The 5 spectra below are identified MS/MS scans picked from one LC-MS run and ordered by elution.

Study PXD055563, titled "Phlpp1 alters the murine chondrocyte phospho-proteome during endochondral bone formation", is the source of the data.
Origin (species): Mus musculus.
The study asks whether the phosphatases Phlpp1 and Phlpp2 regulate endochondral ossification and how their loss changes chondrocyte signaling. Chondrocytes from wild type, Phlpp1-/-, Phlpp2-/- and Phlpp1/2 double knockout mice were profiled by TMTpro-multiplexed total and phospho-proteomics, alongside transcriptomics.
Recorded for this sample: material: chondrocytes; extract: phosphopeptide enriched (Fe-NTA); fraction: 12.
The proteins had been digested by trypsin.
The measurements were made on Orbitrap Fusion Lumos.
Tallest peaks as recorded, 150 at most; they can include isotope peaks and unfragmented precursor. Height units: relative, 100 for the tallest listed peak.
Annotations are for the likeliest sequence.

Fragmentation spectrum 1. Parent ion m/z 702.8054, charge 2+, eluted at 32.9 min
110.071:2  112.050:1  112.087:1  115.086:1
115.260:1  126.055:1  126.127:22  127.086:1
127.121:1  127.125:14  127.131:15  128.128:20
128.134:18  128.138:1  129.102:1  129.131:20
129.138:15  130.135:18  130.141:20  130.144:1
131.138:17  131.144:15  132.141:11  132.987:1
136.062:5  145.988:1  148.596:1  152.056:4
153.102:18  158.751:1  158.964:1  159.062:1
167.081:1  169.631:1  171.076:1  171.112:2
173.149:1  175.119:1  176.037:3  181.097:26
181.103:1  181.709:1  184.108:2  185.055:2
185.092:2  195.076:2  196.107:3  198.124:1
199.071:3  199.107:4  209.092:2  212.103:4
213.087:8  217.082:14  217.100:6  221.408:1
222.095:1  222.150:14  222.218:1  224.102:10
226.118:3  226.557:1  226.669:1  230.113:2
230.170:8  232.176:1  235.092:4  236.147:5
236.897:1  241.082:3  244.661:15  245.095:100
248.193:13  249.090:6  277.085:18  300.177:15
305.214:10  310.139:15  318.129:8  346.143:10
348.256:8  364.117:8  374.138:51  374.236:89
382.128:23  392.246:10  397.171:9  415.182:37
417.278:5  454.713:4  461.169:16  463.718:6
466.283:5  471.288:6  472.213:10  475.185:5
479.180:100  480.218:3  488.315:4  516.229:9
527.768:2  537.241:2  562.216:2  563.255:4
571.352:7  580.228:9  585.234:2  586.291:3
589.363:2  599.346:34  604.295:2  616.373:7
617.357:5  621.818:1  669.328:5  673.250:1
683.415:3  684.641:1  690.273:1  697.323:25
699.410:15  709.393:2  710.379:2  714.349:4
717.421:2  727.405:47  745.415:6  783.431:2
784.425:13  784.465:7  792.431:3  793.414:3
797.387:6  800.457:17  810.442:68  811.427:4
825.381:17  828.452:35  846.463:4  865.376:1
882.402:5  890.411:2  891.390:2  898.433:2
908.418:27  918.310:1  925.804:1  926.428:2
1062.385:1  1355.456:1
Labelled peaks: 235.092 = y2, 382.128 = y3, 479.180 = y4, 580.228 = y5, 472.213 = b1, 697.323 = b3, 825.381 = b4, 926.428 = b5, 217.082 = y2-18, 318.129 = y3-64, 364.117 = y3-18, 415.182 = y4-64, 461.169 = y4-18, 516.229 = y5-64, 562.216 = y5-18, 690.273 = y6-18, 471.288 = b2-98, 599.346 = b3-98, 727.405 = b4-98, 828.452 = b5-98, 908.418 = b5-18, 669.328 = a3, 797.387 = a4, 898.433 = a5, 346.143 = int. TPM[+15.9949], 374.138 = int. PM[+15.9949]E, 475.185 = int. TPM[+15.9949]E, 305.214 = tag ion, 126.127 = reporter ion, 127.121 = reporter ion, 127.125 = reporter ion, 127.131 = reporter ion, 128.128 = reporter ion, 128.134 = reporter ion, 128.138 = reporter ion, 129.131 = reporter ion, 129.138 = reporter ion, 130.135 = reporter ion, 130.141 = reporter ion, 130.144 = reporter ion, 131.138 = reporter ion, 131.144 = reporter ion, 132.141 = reporter ion
Rank 1: [+304.2071]-S[+79.9663]PQQTPM[+15.9949]ES (99%)
Molecular formula: C48[13C]7H91N12[15N]2O24PS | Error: -0.1 ppm | From protein: Periodic tryptophan protein 1 homolog (Pwp1, Q99LL5) | Stretches of unproven order: P2-Q3, E8-S9

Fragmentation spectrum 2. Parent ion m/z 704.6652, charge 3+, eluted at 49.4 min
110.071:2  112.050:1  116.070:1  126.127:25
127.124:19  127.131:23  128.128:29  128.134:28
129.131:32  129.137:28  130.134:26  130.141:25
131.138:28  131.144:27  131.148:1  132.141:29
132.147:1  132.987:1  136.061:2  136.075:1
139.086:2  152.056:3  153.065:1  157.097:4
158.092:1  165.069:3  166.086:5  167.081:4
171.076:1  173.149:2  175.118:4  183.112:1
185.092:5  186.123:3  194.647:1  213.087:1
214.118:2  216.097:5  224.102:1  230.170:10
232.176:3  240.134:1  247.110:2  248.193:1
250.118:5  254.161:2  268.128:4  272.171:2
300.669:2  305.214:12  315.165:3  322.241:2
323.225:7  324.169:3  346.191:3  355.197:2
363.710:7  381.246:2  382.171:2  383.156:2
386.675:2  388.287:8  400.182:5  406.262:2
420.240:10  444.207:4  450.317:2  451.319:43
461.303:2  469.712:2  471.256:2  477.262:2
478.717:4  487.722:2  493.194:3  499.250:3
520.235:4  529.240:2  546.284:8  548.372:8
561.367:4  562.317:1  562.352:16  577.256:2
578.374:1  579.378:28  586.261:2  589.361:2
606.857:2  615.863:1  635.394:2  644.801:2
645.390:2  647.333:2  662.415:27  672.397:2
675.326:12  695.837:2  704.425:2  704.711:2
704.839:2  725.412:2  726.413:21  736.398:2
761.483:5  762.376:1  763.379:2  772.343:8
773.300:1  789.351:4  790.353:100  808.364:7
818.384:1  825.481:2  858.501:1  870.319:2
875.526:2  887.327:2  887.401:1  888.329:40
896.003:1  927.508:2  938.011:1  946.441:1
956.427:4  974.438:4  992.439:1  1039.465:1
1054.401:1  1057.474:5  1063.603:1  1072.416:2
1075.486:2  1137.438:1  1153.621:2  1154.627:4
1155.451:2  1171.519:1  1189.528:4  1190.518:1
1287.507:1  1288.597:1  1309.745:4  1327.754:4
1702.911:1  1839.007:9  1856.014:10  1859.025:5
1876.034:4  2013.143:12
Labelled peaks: 451.319 = y1, 579.378 = y2, 726.413 = y3, 363.710 = y3(2+), 825.481 = y4, 420.240 = b1, 477.262 = b2, 773.300 = b4, 888.329 = b5, 1072.416 = b7, 1287.507 = b9, 561.367 = y2-18, 562.352 = y2-17, 662.415 = y3-64, 355.197 = y3-17(2+), 761.483 = y4-64, 875.526 = y5-64, 1063.603 = y7-64, 546.284 = b3-98, 675.326 = b4-98, 790.353 = b5-98, 870.319 = b5-18, 887.401 = b6-98, 974.438 = b7-98, 1054.401 = b7-18, 1075.486 = b8-98, 1155.451 = b8-18, 1189.528 = b9-98, 1288.597 = b10-98, 157.097 = int. PS-28, 167.081 = int. PS-18, 185.092 = int. PS, 186.123 = int. NV-28, 213.087 = int. DP, 214.118 = int. NV, 216.097 = int. TN, 247.110 = int. VM[+15.9949], 315.165 = int. TNV, 400.182 = int. PSTN, 499.250 = int. PSTNV, 305.214 = tag ion, 126.127 = reporter ion, 127.124 = reporter ion, 127.131 = reporter ion, 128.128 = reporter ion, 128.134 = reporter ion, 129.131 = reporter ion, 129.137 = reporter ion, 130.134 = reporter ion, 130.141 = reporter ion, 131.138 = reporter ion, 131.144 = reporter ion, 131.148 = reporter ion, 132.141 = reporter ion, 132.147 = reporter ion
Rank 1: [+304.2071]-DGS[+79.9663]EDPSTNVM[+15.9949]QK[+304.2071] (99%)
Molecular formula: C71[13C]14H141N18[15N]4O35PS | Error: -0.1 ppm | From protein: Nonsense-mediated mRNA decay factor SMG9 (Smg9, Q9DB90) | Stretches of unproven order: S3-E4, P6-S7, T8-N9

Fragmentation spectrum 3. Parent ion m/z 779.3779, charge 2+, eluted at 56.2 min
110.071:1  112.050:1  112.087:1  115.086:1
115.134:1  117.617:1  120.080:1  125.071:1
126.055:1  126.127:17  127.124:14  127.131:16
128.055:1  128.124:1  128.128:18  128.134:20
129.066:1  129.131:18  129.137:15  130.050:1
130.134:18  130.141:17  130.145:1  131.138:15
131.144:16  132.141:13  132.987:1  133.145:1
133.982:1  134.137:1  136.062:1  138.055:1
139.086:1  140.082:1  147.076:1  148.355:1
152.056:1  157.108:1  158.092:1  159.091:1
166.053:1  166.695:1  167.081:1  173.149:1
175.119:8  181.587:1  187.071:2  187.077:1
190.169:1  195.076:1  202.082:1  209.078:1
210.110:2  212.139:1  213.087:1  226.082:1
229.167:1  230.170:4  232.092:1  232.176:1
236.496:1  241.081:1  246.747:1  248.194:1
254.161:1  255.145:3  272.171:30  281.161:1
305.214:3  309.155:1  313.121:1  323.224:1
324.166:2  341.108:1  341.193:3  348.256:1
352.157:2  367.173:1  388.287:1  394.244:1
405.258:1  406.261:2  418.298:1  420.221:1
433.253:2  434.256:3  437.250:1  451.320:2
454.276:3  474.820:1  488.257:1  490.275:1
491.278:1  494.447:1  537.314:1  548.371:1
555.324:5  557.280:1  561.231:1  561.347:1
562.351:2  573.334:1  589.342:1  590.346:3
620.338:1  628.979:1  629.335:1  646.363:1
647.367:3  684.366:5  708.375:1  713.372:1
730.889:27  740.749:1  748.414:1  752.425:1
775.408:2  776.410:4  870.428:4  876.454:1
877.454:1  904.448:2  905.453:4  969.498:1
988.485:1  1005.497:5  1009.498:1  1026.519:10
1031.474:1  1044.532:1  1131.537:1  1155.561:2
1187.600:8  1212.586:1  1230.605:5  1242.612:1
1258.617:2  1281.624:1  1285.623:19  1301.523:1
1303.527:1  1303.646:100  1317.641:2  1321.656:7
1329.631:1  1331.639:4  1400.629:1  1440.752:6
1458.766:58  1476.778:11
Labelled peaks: 175.119 = y1, 272.171 = y2, 434.256 = b1, 491.278 = b2, 590.346 = b3, 647.367 = b4, 776.410 = b5, 905.453 = b6, 157.108 = y1-18, 158.092 = y1-17, 254.161 = y2-18, 255.145 = y2-17, 341.193 = y3-98, 454.276 = y4-98, 555.324 = y5-98, 684.366 = y6-98, 870.428 = y8-98, 969.498 = y9-98, 1026.519 = y10-98, 988.485 = b7-18, 406.261 = a1, 562.351 = a3, 748.414 = a5, 877.454 = a6, 112.087 = R-17 immonium, 305.214 = tag ion, 126.127 = reporter ion, 127.124 = reporter ion, 127.131 = reporter ion, 128.124 = reporter ion, 128.128 = reporter ion, 128.134 = reporter ion, 129.131 = reporter ion, 129.137 = reporter ion, 130.134 = reporter ion, 130.141 = reporter ion, 130.145 = reporter ion, 131.138 = reporter ion, 131.144 = reporter ion, 132.141 = reporter ion, 133.145 = reporter ion
Rank 1: [+304.2071]-EGVGEETLS[+79.9663]PR (98%)
Molecular formula: C56[13C]7H106N15[15N]2O26P | Error: +0.3 ppm | From protein: Cingulin-like protein 1 (Cgnl1, Q6AW69) | Stretches of unproven order: T7-S9

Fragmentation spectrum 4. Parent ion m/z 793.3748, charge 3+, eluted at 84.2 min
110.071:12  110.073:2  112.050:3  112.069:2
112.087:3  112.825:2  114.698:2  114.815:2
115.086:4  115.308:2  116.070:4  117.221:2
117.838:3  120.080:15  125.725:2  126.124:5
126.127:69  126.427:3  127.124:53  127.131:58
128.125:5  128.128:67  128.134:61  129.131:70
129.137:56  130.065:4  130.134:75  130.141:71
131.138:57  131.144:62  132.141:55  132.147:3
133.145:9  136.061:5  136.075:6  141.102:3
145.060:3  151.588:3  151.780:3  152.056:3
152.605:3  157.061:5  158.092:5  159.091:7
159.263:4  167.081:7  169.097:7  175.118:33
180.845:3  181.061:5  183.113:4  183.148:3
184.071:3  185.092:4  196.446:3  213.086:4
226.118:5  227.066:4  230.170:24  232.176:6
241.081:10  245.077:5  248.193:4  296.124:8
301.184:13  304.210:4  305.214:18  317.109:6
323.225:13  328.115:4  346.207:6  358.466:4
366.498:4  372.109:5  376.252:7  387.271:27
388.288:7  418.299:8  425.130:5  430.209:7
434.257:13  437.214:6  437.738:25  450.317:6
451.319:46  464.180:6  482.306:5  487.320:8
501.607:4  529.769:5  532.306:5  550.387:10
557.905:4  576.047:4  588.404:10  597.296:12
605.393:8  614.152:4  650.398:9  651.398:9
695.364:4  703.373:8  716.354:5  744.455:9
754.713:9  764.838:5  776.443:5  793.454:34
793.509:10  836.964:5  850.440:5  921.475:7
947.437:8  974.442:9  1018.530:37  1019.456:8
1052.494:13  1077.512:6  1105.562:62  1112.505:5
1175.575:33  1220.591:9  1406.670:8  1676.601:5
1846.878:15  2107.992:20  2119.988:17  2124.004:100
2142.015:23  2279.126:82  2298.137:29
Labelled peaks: 175.118 = y1, 387.271 = y3, 703.373 = y6, 850.440 = y7, 921.475 = y8, 1018.530 = y9, 1105.562 = y10, 1220.591 = y11, 1406.670 = y12, 434.257 = b1, 346.207 = b3(2+), 764.838 = b10(2+), 158.092 = y1-17, 1846.878 = y16-98, 437.738 = b5-98(2+), 1175.575 = b7-98, 947.437 = b14-98(2+), 317.109 = int. SND, 464.180 = int. FSND, 112.087 = R-17 immonium, 120.080 = F immonium, 159.091 = W immonium, 305.214 = tag ion, 126.124 = reporter ion, 126.127 = reporter ion, 127.124 = reporter ion, 127.131 = reporter ion, 128.125 = reporter ion, 128.128 = reporter ion, 128.134 = reporter ion, 129.131 = reporter ion, 129.137 = reporter ion, 130.134 = reporter ion, 130.141 = reporter ion, 131.138 = reporter ion, 131.144 = reporter ion, 132.141 = reporter ion, 132.147 = reporter ion, 133.145 = reporter ion
Rank 1: [+304.2071]-ETRNS[+79.9663]WDSPAFSNDVIR (95%)
Molecular formula: C93[13C]7H154N27[15N]2O36P | Error: +0.1 ppm | From protein: IQ motif and SEC7 domain-containing protein 1 (Iqsec1, Q8R0S2) | Stretches of unproven order: T2-R3, N4-S5, S12-D14, V15-I16

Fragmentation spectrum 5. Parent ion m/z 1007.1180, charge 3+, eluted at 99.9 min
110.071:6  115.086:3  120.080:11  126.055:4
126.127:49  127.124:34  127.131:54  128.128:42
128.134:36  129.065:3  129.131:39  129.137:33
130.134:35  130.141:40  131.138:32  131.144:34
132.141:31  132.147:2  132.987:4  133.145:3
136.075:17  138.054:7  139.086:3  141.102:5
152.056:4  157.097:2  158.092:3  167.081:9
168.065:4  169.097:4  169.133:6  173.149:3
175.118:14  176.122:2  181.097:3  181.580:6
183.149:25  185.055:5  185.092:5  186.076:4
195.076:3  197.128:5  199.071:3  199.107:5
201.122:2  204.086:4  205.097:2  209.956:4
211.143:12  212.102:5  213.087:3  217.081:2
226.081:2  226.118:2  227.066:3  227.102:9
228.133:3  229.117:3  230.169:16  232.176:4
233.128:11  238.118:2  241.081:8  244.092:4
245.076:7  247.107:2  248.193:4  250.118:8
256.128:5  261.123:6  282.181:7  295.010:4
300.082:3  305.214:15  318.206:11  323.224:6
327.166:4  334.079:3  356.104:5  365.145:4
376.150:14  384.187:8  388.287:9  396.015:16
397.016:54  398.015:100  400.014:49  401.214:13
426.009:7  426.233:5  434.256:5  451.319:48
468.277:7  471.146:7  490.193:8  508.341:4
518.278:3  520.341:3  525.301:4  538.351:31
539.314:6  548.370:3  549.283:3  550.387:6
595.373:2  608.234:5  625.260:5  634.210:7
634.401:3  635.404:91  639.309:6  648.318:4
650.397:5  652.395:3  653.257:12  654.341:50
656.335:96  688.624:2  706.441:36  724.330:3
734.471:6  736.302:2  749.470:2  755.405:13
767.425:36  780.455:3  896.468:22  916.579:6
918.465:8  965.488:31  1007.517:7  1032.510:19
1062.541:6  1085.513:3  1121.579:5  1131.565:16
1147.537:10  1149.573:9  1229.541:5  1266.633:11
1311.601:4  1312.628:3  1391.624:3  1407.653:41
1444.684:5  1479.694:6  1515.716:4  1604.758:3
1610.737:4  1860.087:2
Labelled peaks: 175.118 = y1, 401.214 = y3, 656.335 = y6, 755.405 = y7, 918.465 = y8, 1032.510 = y9, 1147.537 = y10, 1407.653 = y12, 468.277 = b1, 539.314 = b2, 654.341 = b3, 767.425 = b4, 896.468 = b5, 158.092 = y1-17, 384.187 = y3-17, 639.309 = y6-17, 965.488 = b6-98, 1062.541 = b7-98, 1149.573 = b8-98, 1229.541 = b8-18, 1312.628 = b9-98, 238.118 = int. PSA-18, 256.128 = int. PSA, 376.150 = int. PYD, 490.193 = int. PYDN, 653.257 = int. PYDNY, 136.075 = Y immonium, 305.214 = tag ion, 126.127 = reporter ion, 127.124 = reporter ion, 127.131 = reporter ion, 128.128 = reporter ion, 128.134 = reporter ion, 129.131 = reporter ion, 129.137 = reporter ion, 130.134 = reporter ion, 130.141 = reporter ion, 131.138 = reporter ion, 131.144 = reporter ion, 132.141 = reporter ion, 132.147 = reporter ion, 133.145 = reporter ion, 176.122 = y1 iso1
Rank 1: [+304.2071]-YADIES[+79.9663]PSYMAPYDNYVPSAPER (98%)
Molecular formula: C126[13C]7H193N28[15N]2O46PS | Error: +0.1 ppm | From protein: Platelet-derived growth factor receptor beta (Pdgfrb, P05622) | Stretches of unproven order: S6-A11, P12-Y13, P18-A20, P21-E22